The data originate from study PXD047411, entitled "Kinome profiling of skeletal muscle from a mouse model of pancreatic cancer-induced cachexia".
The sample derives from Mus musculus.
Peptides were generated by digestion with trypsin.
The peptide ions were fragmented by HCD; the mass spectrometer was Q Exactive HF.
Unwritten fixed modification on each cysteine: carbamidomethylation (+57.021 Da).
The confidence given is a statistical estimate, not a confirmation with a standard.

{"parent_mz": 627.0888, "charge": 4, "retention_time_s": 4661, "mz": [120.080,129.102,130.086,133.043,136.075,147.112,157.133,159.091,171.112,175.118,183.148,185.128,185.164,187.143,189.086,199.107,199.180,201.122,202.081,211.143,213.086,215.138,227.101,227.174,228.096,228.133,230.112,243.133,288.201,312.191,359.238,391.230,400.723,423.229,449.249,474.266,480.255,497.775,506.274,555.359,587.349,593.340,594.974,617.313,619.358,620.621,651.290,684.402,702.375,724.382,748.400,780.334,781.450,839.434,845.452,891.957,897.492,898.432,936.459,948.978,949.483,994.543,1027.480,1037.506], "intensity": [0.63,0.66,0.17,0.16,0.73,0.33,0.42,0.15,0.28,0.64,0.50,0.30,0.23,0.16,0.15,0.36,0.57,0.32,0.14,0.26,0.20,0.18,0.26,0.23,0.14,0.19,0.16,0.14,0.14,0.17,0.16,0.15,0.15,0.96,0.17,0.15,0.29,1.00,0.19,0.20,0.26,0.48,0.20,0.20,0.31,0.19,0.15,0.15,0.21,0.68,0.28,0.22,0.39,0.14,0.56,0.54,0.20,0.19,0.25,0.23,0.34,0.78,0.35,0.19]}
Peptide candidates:
1) TPILAINPIDRPGEPENLHIAD(-18.01)K, long shot
2) TPILAINPID(-18.01)RPGEPENLHIADK, long shot
Matched peaks (first sequence): 129.102 y1-H2O; 130.086 y1-NH3; 147.112 y1; 171.112 a2; 199.107 b2; 227.101 y2-NH3; 312.191 b3; 594.974 y16³⁺; 891.957 y16²⁺; 948.978 y17²⁺; 949.483 y17²⁺ isotope